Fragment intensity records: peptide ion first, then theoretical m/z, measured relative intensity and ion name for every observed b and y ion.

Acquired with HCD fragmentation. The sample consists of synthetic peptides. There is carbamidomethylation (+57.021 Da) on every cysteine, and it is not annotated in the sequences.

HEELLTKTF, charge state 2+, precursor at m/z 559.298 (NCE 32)
622.320 [1000] b5
509.235 [897] b4
267.109 [879] b2
476.759 [869] b8(2+)
267.134 [735] y2
723.367 [705] b6
166.086 [495] y1
851.462 [490] b7
396.151 [442] b3
395.229 [282] y3
496.277 [151] y4
980.530 [144] y8
609.361 [83] y5

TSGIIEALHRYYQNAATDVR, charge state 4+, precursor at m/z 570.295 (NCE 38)
274.187 [1000] y2
903.948 [170] y15(2+)
175.119 [152] y1
561.299 [147] y5
839.426 [142] y14(2+)
189.087 [108] b2
747.366 [93] y12(2+)
960.490 [88] y16(2+)
490.262 [82] y4
803.908 [57] y13(2+)
746.379 [57] y7
632.336 [45] y6
389.214 [36] y3
246.108 [34] b3
678.836 [28] y11(2+)
1200.564 [25] y10
359.193 [23] b4
1037.501 [23] y9
874.438 [21] y8
823.918 [8] b14(2+)
573.293 [8] b15(3+)

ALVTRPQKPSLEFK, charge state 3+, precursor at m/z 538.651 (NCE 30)
715.412 [1000] y12(2+)
665.878 [332] y11(2+)
185.128 [262] b2
720.393 [141] y6
294.181 [124] y2
147.113 [122] y1
771.954 [67] y13(2+)
360.700 [66] y6(2+)
615.354 [32] y10(2+)
894.552 [26] b8
284.197 [24] b3
537.303 [22] y9(2+)
623.340 [19] y5

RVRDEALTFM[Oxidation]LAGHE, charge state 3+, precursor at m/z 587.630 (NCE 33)
738.885 [1000] b13(2+)
285.119 [812] y2
710.374 [757] b12(2+)
618.314 [662] b10(2+)
264.156 [583] b4(2+)
148.060 [523] y1
342.141 [449] y3
544.796 [435] b9(2+)
674.856 [393] b11(2+)
328.677 [236] b5(2+)
413.178 [217] y4
471.262 [171] b8(2+)
527.305 [150] b4
526.262 [145] y5
420.738 [102] b7(2+)
364.196 [83] b6(2+)
673.297 [73] y6
807.414 [65] b14(2+)
206.643 [63] b3(2+)
337.152 [38] y6(2+)

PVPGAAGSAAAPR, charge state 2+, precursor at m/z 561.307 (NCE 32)
463.246 [1000] y11(2+)
925.485 [356] y11
629.337 [162] y7
828.432 [141] y10
197.128 [109] b2
700.374 [106] y8
771.411 [70] y9
485.283 [44] y5
572.315 [43] y6
414.246 [33] y4
512.780 [23] y12(2+)
272.172 [20] y2
343.209 [18] y3
175.119 [7] y1
422.240 [4] b5
493.277 [4] b6
351.203 [4] b4
386.209 [4] y9(2+)
414.720 [3] y10(2+)
294.181 [3] b3
1024.553 [2] y12
637.330 [2] b8
350.690 [2] y8(2+)